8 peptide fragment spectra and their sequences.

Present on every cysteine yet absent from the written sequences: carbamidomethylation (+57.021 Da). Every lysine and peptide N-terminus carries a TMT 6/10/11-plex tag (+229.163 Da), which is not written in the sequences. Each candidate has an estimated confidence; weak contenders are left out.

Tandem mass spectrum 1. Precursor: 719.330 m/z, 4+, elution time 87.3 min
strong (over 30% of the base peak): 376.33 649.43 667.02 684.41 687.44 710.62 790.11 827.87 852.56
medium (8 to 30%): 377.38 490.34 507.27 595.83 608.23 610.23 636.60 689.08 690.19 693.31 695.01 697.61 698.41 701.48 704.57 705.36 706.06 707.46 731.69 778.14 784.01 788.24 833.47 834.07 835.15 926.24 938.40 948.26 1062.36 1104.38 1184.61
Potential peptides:
* GGGVHYEDACGELEFGDDETMK - strong, 90%
Formula: C116[13C]8H186N28[15N]2O44S2
Monoisotopic mass: 2873.2890 Da
Bond coverage: 7 of 21
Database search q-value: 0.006
Peak identities:
376.33,y1
377.38,y1 iso1
490.34,y2-17
507.27,y2
608.23,y3
667.02,b11^2
707.46,y10^2
731.69,b12^2
788.24,b13^2
852.56,y5 or b14^2
926.24,b15^2
1184.61,b20^2

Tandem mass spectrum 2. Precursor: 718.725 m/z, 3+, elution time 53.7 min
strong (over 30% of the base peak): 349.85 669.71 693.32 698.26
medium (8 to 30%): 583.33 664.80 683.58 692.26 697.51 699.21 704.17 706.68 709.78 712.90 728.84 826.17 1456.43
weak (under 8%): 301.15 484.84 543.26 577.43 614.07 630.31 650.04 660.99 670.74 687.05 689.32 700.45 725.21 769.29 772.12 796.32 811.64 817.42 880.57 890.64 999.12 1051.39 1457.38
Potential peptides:
* APPAGDEALGGYGAPPAGK - strong, 90%
Formula: C91[13C]8H154N22[15N]2O29
Monoisotopic mass: 2153.1523 Da
Bond coverage: 5 of 18
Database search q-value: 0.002
Peak identities:
349.85,y5^2
543.26,y10-18^2
583.33,b11^2
664.80,b12^2
693.32,b13^2
698.26,y5
699.21,y5 iso1
712.90,parent-18^3
728.84,b14^2
769.29,y6
826.17,y7
1051.39,b9
1456.43,b14
1457.38,b14 iso1

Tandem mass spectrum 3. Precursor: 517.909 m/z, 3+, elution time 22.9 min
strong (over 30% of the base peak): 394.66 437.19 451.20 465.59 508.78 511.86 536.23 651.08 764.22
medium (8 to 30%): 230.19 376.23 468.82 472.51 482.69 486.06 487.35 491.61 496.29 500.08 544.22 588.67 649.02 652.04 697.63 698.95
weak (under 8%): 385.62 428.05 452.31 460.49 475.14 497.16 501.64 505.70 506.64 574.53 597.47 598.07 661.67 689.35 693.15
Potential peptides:
* CMQDHDCK - very strong, 99%
Formula: C56[13C]8H104N16[15N]2O20S3
Monoisotopic mass: 1550.7045 Da
Bond coverage: 4 of 7
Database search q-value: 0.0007
Peak identities:
376.23,y1
385.62,y4-18^2
394.66,y4^2
451.20,b5^2
500.08,b6-17^2 or b6-18^2
508.78,b6^2
511.86,parent-18^3
536.23,y2
588.67,b7^2
651.08,y3
652.04,y3 iso1
764.22,b4

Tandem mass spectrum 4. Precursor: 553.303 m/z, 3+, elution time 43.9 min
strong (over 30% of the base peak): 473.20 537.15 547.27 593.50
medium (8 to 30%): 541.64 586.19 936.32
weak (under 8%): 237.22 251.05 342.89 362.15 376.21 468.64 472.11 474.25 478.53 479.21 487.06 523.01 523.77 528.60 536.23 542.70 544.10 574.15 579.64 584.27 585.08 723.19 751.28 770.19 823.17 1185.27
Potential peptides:
* EAPENWQTPK - strong, 90%
Formula: C69[13C]8H118N16[15N]2O22
Monoisotopic mass: 1656.8877 Da
Bond coverage: 5 of 9
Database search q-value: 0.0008
Peak identities:
376.21,y1
473.20,y2
474.25,y2 iso1
478.53,b6^2
547.27,parent-18^3
574.15,y3
593.50,b8^2
770.19,b5

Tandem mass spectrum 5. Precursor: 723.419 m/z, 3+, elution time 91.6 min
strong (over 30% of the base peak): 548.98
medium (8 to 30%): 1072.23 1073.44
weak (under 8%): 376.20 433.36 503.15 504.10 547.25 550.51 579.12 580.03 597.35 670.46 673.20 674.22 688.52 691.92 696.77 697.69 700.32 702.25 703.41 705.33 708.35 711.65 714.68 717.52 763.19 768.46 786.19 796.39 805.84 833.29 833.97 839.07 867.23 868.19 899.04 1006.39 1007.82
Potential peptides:
* ASDGNLLGDPGRIPLSK - strong, 90%
Formula: C89[13C]8H164N24[15N]2O29
Monoisotopic mass: 2167.2367 Da
Bond coverage: 4 of 16
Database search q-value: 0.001
Peak identities:
376.20,y1
503.15,b3
548.98,y8^2
673.20,y4
717.52,parent-18^3
833.29,y14^2
1072.23,b9

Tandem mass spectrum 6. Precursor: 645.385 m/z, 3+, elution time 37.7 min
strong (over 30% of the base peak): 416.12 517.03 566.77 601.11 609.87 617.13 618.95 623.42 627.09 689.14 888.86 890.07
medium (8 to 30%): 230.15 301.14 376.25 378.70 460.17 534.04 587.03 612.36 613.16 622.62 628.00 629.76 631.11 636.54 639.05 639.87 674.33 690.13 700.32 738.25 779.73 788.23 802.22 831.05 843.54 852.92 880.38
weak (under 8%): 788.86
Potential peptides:
* EVESTKLPSEK - very strong, 98%
Formula: C77[13C]12H151N16[15N]3O27
Monoisotopic mass: 1933.1340 Da
Bond coverage: 6 of 10
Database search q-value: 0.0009
Peak identities:
376.25,y1
566.77,b6^2
587.03,b3
623.42,b7^2
631.11,y7^2
674.33,y8^2 or b4
689.14,y4
690.13,y4 iso1
788.23,y10^2
802.22,y5

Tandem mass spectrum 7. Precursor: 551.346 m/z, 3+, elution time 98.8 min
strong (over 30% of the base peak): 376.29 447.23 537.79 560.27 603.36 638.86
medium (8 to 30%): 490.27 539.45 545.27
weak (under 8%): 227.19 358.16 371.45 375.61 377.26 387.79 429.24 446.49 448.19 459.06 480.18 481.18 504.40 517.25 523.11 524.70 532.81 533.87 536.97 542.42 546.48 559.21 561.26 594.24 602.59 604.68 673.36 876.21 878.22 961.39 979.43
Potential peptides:
* MIYLQTLLAK - very strong, 99%
Formula: C72[13C]8H136N14[15N]2O18S
Monoisotopic mass: 1651.0148 Da
Bond coverage: 4 of 9
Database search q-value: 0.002
Peak identities:
376.29,y1
377.26,y1 iso1
447.23,y2
448.19,y2 iso1
481.18,b6-18^2
490.27,b6^2
537.79,b7-18^2
542.42,y3-18
545.27,parent-18^3
560.27,y3
561.26,y3 iso1
603.36,b8^2
638.86,b9^2
979.43,b6

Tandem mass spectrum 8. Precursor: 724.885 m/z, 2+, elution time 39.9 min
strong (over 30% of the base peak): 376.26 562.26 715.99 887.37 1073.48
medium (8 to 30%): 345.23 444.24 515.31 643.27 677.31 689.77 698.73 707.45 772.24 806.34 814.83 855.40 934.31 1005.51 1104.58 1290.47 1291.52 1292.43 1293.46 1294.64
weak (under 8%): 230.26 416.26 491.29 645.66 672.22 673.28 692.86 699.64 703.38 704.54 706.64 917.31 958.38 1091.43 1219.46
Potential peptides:
* DVAQEDADK - very strong, 99%
Formula: C55[13C]8H103N13[15N]2O23
Monoisotopic mass: 1447.7560 Da
Bond coverage: 8 of 8
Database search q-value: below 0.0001
Peak identities:
345.23,b1
376.26,y1
416.26,a2
444.24,b2
491.29,y2
515.31,b3
562.26,y3
643.27,b4
677.31,y4
715.99,parent-18^2
772.24,b5
806.34,y5
887.37,b6
917.31,y6-17
934.31,y6
958.38,b7
1005.51,y7
1073.48,b8
1104.58,y8

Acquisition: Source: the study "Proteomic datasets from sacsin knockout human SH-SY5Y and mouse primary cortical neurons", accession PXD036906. The origin of the sample is Mus musculus. The peptides come from proteins digested with trypsin. Peptides were fragmented with CID. Fragment m/z values are accurate only to about 0.5.